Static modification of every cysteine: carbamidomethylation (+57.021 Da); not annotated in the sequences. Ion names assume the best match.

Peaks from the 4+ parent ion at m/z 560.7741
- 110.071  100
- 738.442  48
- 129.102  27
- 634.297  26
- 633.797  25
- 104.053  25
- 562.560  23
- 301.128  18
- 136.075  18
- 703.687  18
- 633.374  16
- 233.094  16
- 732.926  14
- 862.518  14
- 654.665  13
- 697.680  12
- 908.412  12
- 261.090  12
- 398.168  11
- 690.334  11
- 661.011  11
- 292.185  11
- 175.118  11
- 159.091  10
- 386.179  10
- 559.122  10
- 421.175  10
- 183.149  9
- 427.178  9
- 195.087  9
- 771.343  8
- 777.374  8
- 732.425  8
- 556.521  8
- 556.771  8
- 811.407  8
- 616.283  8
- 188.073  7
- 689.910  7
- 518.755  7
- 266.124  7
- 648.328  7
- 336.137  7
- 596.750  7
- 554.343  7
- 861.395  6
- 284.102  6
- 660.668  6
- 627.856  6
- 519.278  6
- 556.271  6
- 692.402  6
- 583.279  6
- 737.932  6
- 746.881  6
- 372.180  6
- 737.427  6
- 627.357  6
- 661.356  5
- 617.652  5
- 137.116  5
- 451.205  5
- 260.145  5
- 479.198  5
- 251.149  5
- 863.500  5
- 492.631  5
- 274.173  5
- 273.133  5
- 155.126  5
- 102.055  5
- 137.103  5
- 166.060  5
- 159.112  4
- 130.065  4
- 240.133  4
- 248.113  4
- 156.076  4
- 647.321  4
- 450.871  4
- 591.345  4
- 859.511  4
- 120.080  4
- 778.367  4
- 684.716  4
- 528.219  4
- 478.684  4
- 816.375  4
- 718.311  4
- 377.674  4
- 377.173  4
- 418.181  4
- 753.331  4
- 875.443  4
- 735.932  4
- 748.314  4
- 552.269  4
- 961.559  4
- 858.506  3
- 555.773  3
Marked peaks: 175.118 = y1+, 519.278 = y4+, 260.145 = y4++, 648.328 = y5+, 777.374 = y6+, 908.412 = y7+, 518.755 = y8++, 583.279 = y9++, 633.797 = y10++, 690.334 = y11++, 746.881 = y12++, 811.407 = y13++, 875.443 = y14++, 617.652 = y15+++, 660.668 = y16+++, 703.687 = y17+++, 261.090 = b2+, 748.314 = b6+, 861.395 = b7+, 233.094 = a2+, 556.271 = precursor-H2O++++, 556.521 = precursor-NH3++++, 102.055 = E immonium, 104.053 = M immonium, 556.771 = precursor-NH3++++ isotope, 634.297 = y10++ isotope
Call: MEETKELITEKMEETKDR
How sure: 0.99
Modified residues: none
Monoisotopic mass: 2239.0712 Da
Share of listed intensity explained: 28%
Bonds covered: 15 of 17
Species: Homo sapiens
Stretches of unproven order: T15-D17

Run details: Sample species: Homo sapiens. Experimental condition: extract: whole proteome; method: triplex SILAC (light/medium/heavy), basic reversed-phase fractionation, Q Exactive; silac mix: light lenalidomide 1 uM, medium lenalidomide 10 uM, heavy DMSO; fraction: 15. Enzyme: trypsin. Fragmentation was done with HCD.